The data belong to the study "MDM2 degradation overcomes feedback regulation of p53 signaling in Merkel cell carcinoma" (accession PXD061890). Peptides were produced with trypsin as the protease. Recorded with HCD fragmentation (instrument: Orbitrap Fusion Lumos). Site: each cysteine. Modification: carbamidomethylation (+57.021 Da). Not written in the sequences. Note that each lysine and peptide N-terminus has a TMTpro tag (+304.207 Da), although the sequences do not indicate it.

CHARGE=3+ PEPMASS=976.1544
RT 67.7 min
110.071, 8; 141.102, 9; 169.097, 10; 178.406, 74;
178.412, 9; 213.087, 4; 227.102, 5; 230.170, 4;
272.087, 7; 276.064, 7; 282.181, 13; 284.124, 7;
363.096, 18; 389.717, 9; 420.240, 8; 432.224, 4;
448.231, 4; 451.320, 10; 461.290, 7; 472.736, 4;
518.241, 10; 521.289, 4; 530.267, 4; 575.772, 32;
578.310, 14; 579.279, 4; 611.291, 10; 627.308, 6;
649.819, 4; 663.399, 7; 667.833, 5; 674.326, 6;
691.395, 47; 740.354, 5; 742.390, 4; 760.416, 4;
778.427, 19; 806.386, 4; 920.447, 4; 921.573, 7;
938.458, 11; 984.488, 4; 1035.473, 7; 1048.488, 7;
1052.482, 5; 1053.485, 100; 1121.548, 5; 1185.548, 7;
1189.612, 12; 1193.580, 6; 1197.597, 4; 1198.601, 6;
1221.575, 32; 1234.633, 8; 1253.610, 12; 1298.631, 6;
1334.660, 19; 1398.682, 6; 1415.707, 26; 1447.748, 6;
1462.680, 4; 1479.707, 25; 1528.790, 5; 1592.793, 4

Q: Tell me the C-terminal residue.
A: Tyrosine [Y].

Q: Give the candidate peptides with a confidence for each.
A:
1. DTGISCDPALLPEPNHVM(ox)LNHLY (prob. 98%)

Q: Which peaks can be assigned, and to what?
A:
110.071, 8 imm. H; 141.102, 9 PA-CO internal; 169.097, 10 PA internal; 178.406, 74 unknown;
178.412, 9 unknown; 213.087, 4 DP internal; 227.102, 5 PE internal; 230.170, 4 unknown;
272.087, 7 unknown; 276.064, 7 CD internal; 282.181, 13 PAL internal; 284.124, 7 DPA internal;
363.096, 18 SCD internal; 389.717, 9 unknown; 420.240, 8 b1; 432.224, 4 y3;
448.231, 4 PNHV internal; 451.320, 10 unknown; 461.290, 7 unknown; 472.736, 4 unknown;
518.241, 10 unknown; 521.289, 4 b2; 530.267, 4 unknown; 575.772, 32 unknown;
578.310, 14 b3; 579.279, 4 unknown; 611.291, 10 unknown; 627.308, 6 y10++;
649.819, 4 unknown; 663.399, 7 a4; 667.833, 5 unknown; 674.326, 6 PEPNHV internal;
691.395, 47 b4; 740.354, 5 y12++; 742.390, 4 y6-CH4SO; 760.416, 4 b5-H2O;
778.427, 19 b5; 806.386, 4 y6; 920.447, 4 b6-H2O; 921.573, 7 unknown;
938.458, 11 b6; 984.488, 4 unknown; 1035.473, 7 b7-H2O; 1048.488, 7 unknown;
1052.482, 5 unknown; 1053.485, 100 b7; 1121.548, 5 unknown; 1185.548, 7 unknown;
1189.612, 12 y10-CH4SO; 1193.580, 6 a9; 1197.597, 4 unknown; 1198.601, 6 unknown;
1221.575, 32 b9; 1234.633, 8 unknown; 1253.610, 12 y10; 1298.631, 6 unknown;
1334.660, 19 b10; 1398.682, 6 unknown; 1415.707, 26 y12-CH4SO; 1447.748, 6 b11;
1462.680, 4 y12-NH3; 1479.707, 25 y12; 1528.790, 5 y13-CH4SO; 1592.793, 4 y13